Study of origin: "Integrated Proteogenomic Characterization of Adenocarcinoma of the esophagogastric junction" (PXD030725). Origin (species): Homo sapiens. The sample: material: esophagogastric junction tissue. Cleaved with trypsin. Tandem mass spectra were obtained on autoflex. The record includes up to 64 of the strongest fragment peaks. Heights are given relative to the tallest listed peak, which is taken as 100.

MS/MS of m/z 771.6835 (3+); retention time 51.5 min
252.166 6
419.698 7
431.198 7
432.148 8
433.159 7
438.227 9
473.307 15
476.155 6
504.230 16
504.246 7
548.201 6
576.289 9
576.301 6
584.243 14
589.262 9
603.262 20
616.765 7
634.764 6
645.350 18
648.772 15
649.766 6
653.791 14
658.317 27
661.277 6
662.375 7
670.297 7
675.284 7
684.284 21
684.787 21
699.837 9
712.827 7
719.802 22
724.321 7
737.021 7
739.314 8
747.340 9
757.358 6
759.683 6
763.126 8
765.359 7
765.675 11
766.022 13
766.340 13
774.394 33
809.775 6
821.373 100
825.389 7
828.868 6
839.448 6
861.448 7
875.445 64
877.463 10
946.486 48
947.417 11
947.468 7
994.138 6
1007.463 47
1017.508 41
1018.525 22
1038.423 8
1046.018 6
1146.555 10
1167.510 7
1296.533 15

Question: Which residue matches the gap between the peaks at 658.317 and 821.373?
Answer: Delta = 163.056; match: tyrosine (Y) (residue mass 163.063).

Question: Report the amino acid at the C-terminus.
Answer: Lysine, i.e. K.

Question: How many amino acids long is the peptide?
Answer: It has 20 residues.

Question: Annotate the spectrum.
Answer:
mz,ion
438.227,y8++
473.307,y4
476.155,int WC[Carbamidomethyl]E
504.230,b8++
584.243,b9++
645.350,y6
648.772,b10++
653.791,y12++
658.317,b6
675.284,b11-H2O++
684.284,b11++
684.787,b11++ isotope
719.802,b12++
757.358,y7-NH3
765.675,parent-H2O+++
766.022,parent-NH3+++
774.394,y7
821.373,b7
875.445,y8
946.486,y9
1007.463,b8
1017.508,y10
1146.555,y11
1167.510,b9
1296.533,b10

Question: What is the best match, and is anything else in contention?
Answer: REDSGLYWC[Carbamidomethyl]EAATEDGNVLK, probability 0.99